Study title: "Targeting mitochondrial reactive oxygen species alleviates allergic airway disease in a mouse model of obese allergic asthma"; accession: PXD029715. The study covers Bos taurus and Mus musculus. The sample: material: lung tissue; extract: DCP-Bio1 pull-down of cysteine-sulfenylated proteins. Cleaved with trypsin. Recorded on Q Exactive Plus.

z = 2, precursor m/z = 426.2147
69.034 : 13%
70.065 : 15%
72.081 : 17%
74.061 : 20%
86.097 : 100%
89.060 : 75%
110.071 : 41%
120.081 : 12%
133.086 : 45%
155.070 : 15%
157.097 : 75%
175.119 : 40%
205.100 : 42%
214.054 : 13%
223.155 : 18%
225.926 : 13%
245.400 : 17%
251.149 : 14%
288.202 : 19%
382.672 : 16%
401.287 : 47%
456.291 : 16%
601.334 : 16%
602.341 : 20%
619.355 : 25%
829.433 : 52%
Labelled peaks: 175.119 -> y1 +R; 205.100 -> b2 +GF; 86.097 -> L/I immonium; 120.081 -> F immonium
Leading candidate: GFIQAC[Carbamidomethyl]R
Posterior probability: 0.80
Runners-up: something else, 0.20